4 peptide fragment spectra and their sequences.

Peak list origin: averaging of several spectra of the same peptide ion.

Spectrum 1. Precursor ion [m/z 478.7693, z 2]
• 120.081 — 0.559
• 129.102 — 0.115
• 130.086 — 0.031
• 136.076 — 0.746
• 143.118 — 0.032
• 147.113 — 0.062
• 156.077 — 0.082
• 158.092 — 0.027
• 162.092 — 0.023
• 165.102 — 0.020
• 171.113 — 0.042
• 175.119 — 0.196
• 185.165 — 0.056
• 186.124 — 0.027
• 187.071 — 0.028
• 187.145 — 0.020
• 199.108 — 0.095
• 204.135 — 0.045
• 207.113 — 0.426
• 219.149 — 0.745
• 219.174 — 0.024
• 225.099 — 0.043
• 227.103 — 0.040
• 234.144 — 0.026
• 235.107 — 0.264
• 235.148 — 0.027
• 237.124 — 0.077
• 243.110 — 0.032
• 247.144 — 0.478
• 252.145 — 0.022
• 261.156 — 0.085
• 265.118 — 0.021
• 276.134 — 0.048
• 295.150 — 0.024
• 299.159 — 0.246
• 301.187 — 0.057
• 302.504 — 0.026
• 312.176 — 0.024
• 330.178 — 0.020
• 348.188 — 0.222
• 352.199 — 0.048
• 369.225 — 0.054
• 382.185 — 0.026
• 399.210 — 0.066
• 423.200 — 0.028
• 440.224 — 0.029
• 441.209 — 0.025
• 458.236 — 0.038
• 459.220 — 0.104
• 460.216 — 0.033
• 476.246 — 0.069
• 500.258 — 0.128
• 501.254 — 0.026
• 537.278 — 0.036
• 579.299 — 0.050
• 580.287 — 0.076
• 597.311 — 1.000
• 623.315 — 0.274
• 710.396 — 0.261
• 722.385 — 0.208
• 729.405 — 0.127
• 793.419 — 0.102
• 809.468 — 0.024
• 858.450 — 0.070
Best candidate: FVIPTSHR
Estimated confidence: confident
Backbone bonds with an ion: 7 of 7
Identified fragments:
• 120.081 — 0.559 imm F
• 129.102 — 0.115 none
• 130.086 — 0.031 none
• 136.076 — 0.746 none
• 143.118 — 0.032 none
• 147.113 — 0.062 none
• 156.077 — 0.082 none
• 158.092 — 0.027 y1-NH3
• 162.092 — 0.023 none
• 165.102 — 0.020 none
• 171.113 — 0.042 internal PT-CO
• 175.119 — 0.196 y1
• 185.165 — 0.056 none
• 186.124 — 0.027 none
• 187.071 — 0.028 none
• 187.145 — 0.020 none
• 199.108 — 0.095 internal PT
• 204.135 — 0.045 none
• 207.113 — 0.426 none
• 219.149 — 0.745 a2
• 219.174 — 0.024 none
• 225.099 — 0.043 internal SH
• 227.103 — 0.040 none
• 234.144 — 0.026 none
• 235.107 — 0.264 none
• 235.148 — 0.027 none
• 237.124 — 0.077 none
• 243.110 — 0.032 none
• 247.144 — 0.478 b2
• 252.145 — 0.022 none
• 261.156 — 0.085 none
• 265.118 — 0.021 none
• 276.134 — 0.048 none
• 295.150 — 0.024 y2-NH3
• 299.159 — 0.246 y5(2+)
• 301.187 — 0.057 none
• 302.504 — 0.026 none
• 312.176 — 0.024 y2
• 330.178 — 0.020 none
• 348.188 — 0.222 none
• 352.199 — 0.048 none
• 369.225 — 0.054 none
• 382.185 — 0.026 y3-NH3
• 399.210 — 0.066 y3
• 423.200 — 0.028 internal PTSH
• 440.224 — 0.029 none
• 441.209 — 0.025 none
• 458.236 — 0.038 none
• 459.220 — 0.104 none
• 460.216 — 0.033 none
• 476.246 — 0.069 none
• 500.258 — 0.128 y4
• 501.254 — 0.026 y4+i
• 537.278 — 0.036 none
• 579.299 — 0.050 y5-H2O
• 580.287 — 0.076 y5-NH3
• 597.311 — 1.000 y5
• 623.315 — 0.274 none
• 710.396 — 0.261 y6
• 722.385 — 0.208 none
• 729.405 — 0.127 none
• 793.419 — 0.102 none
• 809.468 — 0.024 y7
• 858.450 — 0.070 none

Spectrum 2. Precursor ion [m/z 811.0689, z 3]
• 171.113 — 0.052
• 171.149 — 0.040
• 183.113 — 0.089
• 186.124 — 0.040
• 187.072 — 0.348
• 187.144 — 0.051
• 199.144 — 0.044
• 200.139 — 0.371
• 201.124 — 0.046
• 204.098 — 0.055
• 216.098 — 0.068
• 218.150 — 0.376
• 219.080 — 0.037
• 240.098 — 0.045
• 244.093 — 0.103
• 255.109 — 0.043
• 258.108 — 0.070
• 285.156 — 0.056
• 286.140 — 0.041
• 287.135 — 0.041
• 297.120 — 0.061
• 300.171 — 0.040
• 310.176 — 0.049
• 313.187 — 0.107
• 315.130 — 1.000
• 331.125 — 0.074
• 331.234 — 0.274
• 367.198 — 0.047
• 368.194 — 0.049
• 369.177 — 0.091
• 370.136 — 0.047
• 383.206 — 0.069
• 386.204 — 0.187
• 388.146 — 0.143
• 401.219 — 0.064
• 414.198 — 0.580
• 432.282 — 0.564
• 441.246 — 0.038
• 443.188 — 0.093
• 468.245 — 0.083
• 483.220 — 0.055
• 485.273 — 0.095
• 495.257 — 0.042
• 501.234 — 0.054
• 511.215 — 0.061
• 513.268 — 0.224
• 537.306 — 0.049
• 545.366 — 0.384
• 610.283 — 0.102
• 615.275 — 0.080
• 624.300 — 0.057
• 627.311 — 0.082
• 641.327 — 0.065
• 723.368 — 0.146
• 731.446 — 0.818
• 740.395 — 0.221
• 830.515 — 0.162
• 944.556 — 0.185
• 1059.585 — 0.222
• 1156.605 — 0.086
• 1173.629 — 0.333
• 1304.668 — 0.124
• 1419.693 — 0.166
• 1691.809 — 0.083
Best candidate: GEQVVNIGSQDMNDNVWLTLAK
Estimated confidence: confident
Backbone bonds with an ion: 17 of 21
Identified fragments:
• 171.113 — 0.052 internal IG
• 171.149 — 0.040 internal VV-CO
• 183.113 — 0.089 none
• 186.124 — 0.040 none
• 187.072 — 0.348 b2
• 187.144 — 0.051 none
• 199.144 — 0.044 internal VV
• 200.139 — 0.371 y2-H2O
• 201.124 — 0.046 y2-NH3
• 204.098 — 0.055 none
• 216.098 — 0.068 internal SQ
• 218.150 — 0.376 y2
• 219.080 — 0.037 none
• 240.098 — 0.045 internal EQ-H2O
• 244.093 — 0.103 internal QD
• 255.109 — 0.043 none
• 258.108 — 0.070 internal EQ
• 285.156 — 0.056 internal NIG
• 286.140 — 0.041 none
• 287.135 — 0.041 a3
• 297.120 — 0.061 b3-H2O
• 300.171 — 0.040 internal WL
• 310.176 — 0.049 none
• 313.187 — 0.107 internal VVN
• 315.130 — 1.000 b3
• 331.125 — 0.074 internal SQD
• 331.234 — 0.274 y3
• 367.198 — 0.047 none
• 368.194 — 0.049 none
• 369.177 — 0.091 none
• 370.136 — 0.047 none
• 383.206 — 0.069 internal WLT-H2O
• 386.204 — 0.187 a4
• 388.146 — 0.143 internal GSQD
• 401.219 — 0.064 internal WLT
• 414.198 — 0.580 b4
• 432.282 — 0.564 y4
• 441.246 — 0.038 internal QVVN
• 443.188 — 0.093 internal NDNV
• 468.245 — 0.083 none
• 483.220 — 0.055 none
• 485.273 — 0.095 a5
• 495.257 — 0.042 b5-H2O
• 501.234 — 0.054 none
• 511.215 — 0.061 none
• 513.268 — 0.224 b5
• 537.306 — 0.049 none
• 545.366 — 0.384 y5
• 610.283 — 0.102 b6-NH3
• 615.275 — 0.080 none
• 624.300 — 0.057 none
• 627.311 — 0.082 b6
• 641.327 — 0.065 none
• 723.368 — 0.146 b7-NH3
• 731.446 — 0.818 y6
• 740.395 — 0.221 b7
• 830.515 — 0.162 y7
• 944.556 — 0.185 y8
• 1059.585 — 0.222 y9
• 1156.605 — 0.086 y10-NH3
• 1173.629 — 0.333 y10
• 1304.668 — 0.124 y11
• 1419.693 — 0.166 y12
• 1691.809 — 0.083 y15

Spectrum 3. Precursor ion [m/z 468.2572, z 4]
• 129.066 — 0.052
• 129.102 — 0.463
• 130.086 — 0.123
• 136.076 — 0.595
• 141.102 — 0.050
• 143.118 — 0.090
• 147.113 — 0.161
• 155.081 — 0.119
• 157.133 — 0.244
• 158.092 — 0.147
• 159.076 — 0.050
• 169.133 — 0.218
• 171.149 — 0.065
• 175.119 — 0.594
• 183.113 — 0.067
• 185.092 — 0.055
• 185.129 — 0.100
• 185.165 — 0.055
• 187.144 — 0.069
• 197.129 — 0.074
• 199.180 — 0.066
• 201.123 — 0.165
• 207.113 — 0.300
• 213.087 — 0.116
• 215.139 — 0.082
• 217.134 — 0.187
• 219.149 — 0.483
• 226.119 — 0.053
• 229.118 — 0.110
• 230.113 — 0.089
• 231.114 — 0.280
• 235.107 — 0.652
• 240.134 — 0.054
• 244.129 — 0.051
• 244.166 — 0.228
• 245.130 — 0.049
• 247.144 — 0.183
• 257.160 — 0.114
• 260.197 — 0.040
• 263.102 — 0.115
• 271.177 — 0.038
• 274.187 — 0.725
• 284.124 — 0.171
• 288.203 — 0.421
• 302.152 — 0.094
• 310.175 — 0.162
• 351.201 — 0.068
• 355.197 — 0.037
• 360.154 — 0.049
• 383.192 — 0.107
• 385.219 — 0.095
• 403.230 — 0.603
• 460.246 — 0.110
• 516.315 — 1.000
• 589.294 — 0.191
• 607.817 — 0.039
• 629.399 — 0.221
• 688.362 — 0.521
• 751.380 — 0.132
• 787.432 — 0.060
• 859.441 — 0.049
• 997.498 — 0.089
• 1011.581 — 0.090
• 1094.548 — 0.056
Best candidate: FPDKENKPGEVILEVR
Estimated confidence: confident
Backbone bonds with an ion: 8 of 15
Identified fragments:
• 129.066 — 0.052 none
• 129.102 — 0.463 none
• 130.086 — 0.123 none
• 136.076 — 0.595 none
• 141.102 — 0.050 none
• 143.118 — 0.090 none
• 147.113 — 0.161 none
• 155.081 — 0.119 none
• 157.133 — 0.244 none
• 158.092 — 0.147 y1-NH3
• 159.076 — 0.050 none
• 169.133 — 0.218 none
• 171.149 — 0.065 none
• 175.119 — 0.594 y1
• 183.113 — 0.067 none
• 185.092 — 0.055 none
• 185.129 — 0.100 none
• 185.165 — 0.055 none
• 187.144 — 0.069 none
• 197.129 — 0.074 none
• 199.180 — 0.066 none
• 201.123 — 0.165 none
• 207.113 — 0.300 none
• 213.087 — 0.116 none
• 215.139 — 0.082 none
• 217.134 — 0.187 a2
• 219.149 — 0.483 none
• 226.119 — 0.053 none
• 229.118 — 0.110 none
• 230.113 — 0.089 none
• 231.114 — 0.280 none
• 235.107 — 0.652 none
• 240.134 — 0.054 none
• 244.129 — 0.051 none
• 244.166 — 0.228 none
• 245.130 — 0.049 b2
• 247.144 — 0.183 none
• 257.160 — 0.114 y2-NH3
• 260.197 — 0.040 none
• 263.102 — 0.115 none
• 271.177 — 0.038 none
• 274.187 — 0.725 y2
• 284.124 — 0.171 internal PGE
• 288.203 — 0.421 none
• 302.152 — 0.094 none
• 310.175 — 0.162 none
• 351.201 — 0.068 none
• 355.197 — 0.037 none
• 360.154 — 0.049 b3
• 383.192 — 0.107 internal PGEV
• 385.219 — 0.095 y3-H2O
• 403.230 — 0.603 y3
• 460.246 — 0.110 none
• 516.315 — 1.000 y4
• 589.294 — 0.191 none
• 607.817 — 0.039 none
• 629.399 — 0.221 y5
• 688.362 — 0.521 none
• 751.380 — 0.132 none
• 787.432 — 0.060 none
• 859.441 — 0.049 none
• 997.498 — 0.089 none
• 1011.581 — 0.090 y9
• 1094.548 — 0.056 none

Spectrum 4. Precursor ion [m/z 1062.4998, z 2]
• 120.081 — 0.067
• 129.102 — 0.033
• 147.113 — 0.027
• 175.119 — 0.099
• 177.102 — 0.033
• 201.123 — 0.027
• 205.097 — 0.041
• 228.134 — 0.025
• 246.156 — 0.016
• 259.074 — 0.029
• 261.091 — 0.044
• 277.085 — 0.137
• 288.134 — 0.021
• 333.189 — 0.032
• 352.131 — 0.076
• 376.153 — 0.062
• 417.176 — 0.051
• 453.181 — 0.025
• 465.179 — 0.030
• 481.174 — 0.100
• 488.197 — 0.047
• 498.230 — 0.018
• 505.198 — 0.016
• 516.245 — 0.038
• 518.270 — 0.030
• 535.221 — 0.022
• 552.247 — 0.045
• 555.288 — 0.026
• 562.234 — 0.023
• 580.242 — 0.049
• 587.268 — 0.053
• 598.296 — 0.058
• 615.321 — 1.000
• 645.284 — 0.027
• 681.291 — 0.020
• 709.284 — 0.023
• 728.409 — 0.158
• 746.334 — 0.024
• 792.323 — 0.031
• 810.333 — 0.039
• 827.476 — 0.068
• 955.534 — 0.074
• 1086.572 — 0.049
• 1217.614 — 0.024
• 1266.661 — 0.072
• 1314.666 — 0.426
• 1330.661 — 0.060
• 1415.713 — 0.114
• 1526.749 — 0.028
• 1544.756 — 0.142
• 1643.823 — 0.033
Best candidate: GFM[Oxidation]EVETPMMQVIPGGASAR
Estimated confidence: confident
Backbone bonds with an ion: 16 of 19
Identified fragments:
• 120.081 — 0.067 imm F
• 129.102 — 0.033 none
• 147.113 — 0.027 none
• 175.119 — 0.099 y1
• 177.102 — 0.033 a2
• 201.123 — 0.027 none
• 205.097 — 0.041 b2
• 228.134 — 0.025 internal QV
• 246.156 — 0.016 y2
• 259.074 — 0.029 internal M[Oxidation]E-H2O
• 261.091 — 0.044 none
• 277.085 — 0.137 internal M[Oxidation]E
• 288.134 — 0.021 b3-CH4SO
• 333.189 — 0.032 y3
• 352.131 — 0.076 b3
• 376.153 — 0.062 internal M[Oxidation]EV
• 417.176 — 0.051 b4-CH4SO
• 453.181 — 0.025 a4
• 465.179 — 0.030 none
• 481.174 — 0.100 b4
• 488.197 — 0.047 internal PMMQ
• 498.230 — 0.018 none
• 505.198 — 0.016 internal M[Oxidation]EVE
• 516.245 — 0.038 b5-CH4SO
• 518.270 — 0.030 y6
• 535.221 — 0.022 none
• 552.247 — 0.045 a5
• 555.288 — 0.026 none
• 562.234 — 0.023 b5-H2O
• 580.242 — 0.049 b5
• 587.268 — 0.053 internal PMMQV
• 598.296 — 0.058 y7-NH3
• 615.321 — 1.000 y7
• 645.284 — 0.027 b6-CH4SO
• 681.291 — 0.020 a6
• 709.284 — 0.023 b6
• 728.409 — 0.158 y8
• 746.334 — 0.024 b7-CH4SO
• 792.323 — 0.031 b7-H2O
• 810.333 — 0.039 b7
• 827.476 — 0.068 y9
• 955.534 — 0.074 y10
• 1086.572 — 0.049 y11
• 1217.614 — 0.024 y12
• 1266.661 — 0.072 none
• 1314.666 — 0.426 y13
• 1330.661 — 0.060 none
• 1415.713 — 0.114 y14
• 1526.749 — 0.028 y15-H2O
• 1544.756 — 0.142 y15
• 1643.823 — 0.033 y16

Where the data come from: Sample organism: Escherichia coli. Peptide fragmentation: HCD.